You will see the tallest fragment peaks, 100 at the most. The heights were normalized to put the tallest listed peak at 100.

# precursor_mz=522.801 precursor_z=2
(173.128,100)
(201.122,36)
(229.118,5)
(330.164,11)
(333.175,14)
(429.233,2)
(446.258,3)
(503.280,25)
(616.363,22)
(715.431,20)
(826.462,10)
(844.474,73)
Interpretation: TVEVLGLGEK
P(correct): 0.99
Modified residues: none
Formula: C46H81N11O16
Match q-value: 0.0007
Observed mass: 1043.587 Da
Residues the ladder does not order: T1-V2, G8-K10
Identified fragments: 333.175 = y3; 446.258 = y4; 503.280 = y5; 616.363 = y6; 715.431 = y7; 844.474 = y8; 201.122 = b2; 330.164 = b3; 429.233 = b4; 826.462 = y8-H2O; 173.128 = a2; 229.118 = int(VE)

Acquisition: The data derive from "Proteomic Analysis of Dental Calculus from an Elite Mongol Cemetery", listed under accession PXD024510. The sample: organism: Homo sapiens; material: dental calculus (archaeological); extract: SP3 protein extraction, trypsin digest. enzyme=trypsin. Instrument used: Q Exactive.